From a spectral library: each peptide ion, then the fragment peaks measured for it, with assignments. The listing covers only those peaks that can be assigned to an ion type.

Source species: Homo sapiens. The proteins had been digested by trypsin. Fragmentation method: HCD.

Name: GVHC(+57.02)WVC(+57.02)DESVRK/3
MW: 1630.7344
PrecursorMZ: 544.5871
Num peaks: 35
110.0718 55 immonium H
129.1027 80 a2
130.0866 40 y1-NH3
133.0434 56 immonium C(cam)
147.1131 72 y1
157.0983 7 b2
159.0919 16 immonium W
217.0838 6 int. ES
245.0781 6 int. DE
276.0657 23 int. C(+57.02)D
276.1460 27 b3-H2O
286.1891 6 y2-NH3
294.1558 29 b3
298.0972 27 int. HC(+57.02)
303.2154 14 y2
319.1225 17 int. C(+57.02)W-CO
347.1173 15 int. C(+57.02)W
402.2864 12 y3
426.1931 8 a4
446.1892 6 int. C(+57.02)WV
454.1877 26 b4
484.1752 15 int. HC(+57.02)W
489.3157 62 y4
600.3490 18 y5-H2O
612.2722 19 a5
618.3578 57 y5
640.2676 46 b5
715.3736 11 y6-H2O
716.3635 8 y6-NH3
733.3856 93 y6
739.3414 26 b6
875.4086 11 y7-H2O
876.3918 15 y7-NH3
893.4160 100 y7
992.4871 27 y8
Confidence: 0.99

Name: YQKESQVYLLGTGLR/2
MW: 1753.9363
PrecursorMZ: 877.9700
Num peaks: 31
101.0714 7 immonium Q
136.0761 100 immonium Y
158.0925 4 y1-NH3
175.1194 26 y1
198.0863 2 int. SQ-H2O
216.0981 3 int. SQ
240.1343 24 int. KE-H2O
257.1624 3 int. QK
258.1458 9 int. KE
264.1351 3 a2
275.1035 14 b2-NH3
288.2044 2 y2
292.1295 30 b2
345.2258 3 y3
403.1978 2 b3-NH3
446.2755 3 y4
486.2684 3 y5-NH3
503.2956 29 y5
531.2568 4 b4-H2O
549.2685 14 b4
616.3796 19 y6
636.2946 2 b5
729.4614 17 y7
732.4172 16 y13(2+)
747.3347 3 b6-NH3
892.5266 55 y8
991.5950 28 y9
1206.6870 56 y11
1335.7277 45 y12
1446.7885 3 y13-NH3
1463.8193 27 y13
Confidence: 0.90